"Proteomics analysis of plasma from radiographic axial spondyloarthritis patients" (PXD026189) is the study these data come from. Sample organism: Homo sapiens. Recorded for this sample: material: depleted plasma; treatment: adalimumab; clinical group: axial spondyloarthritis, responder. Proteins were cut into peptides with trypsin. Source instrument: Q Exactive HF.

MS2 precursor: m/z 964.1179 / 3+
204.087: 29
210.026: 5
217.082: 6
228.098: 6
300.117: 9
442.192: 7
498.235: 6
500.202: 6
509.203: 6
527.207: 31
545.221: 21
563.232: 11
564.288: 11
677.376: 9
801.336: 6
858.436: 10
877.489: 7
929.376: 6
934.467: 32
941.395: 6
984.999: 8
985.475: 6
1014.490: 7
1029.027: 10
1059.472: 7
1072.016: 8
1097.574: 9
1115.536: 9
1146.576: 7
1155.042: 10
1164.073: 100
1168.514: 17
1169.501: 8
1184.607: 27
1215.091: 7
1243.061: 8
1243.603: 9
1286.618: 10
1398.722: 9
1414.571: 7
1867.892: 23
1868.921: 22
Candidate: TSESGTPSSSTPQEN(+0.98)TISGYSLLTC(+57.02)KR with an M+1 precursor
Probability: 70%
Other candidates: TSESGTPSSSTPQ(+0.98)ENTISGYSLLTC(+57.02)KR with an M+1 precursor (15%)
Taxon: Homo sapiens | Measured neutral mass: 2889.332 Da (M+1 peak)
Explained peaks for the first candidate: y21++ 1164.07, y16++ 934.47, y10 1184.61, y16 1867.89, b6-H2O 545.22, y4 564.29, b6 563.23, y21-H2O++ 1155.04, y24++ 1286.62, y5 677.38, y9 1097.57, b3-H2O 300.12, y12 1398.72, y20++ 1115.54, y19++ 1072.02, y17++ 985.00, y7 877.49, internal SE 217.08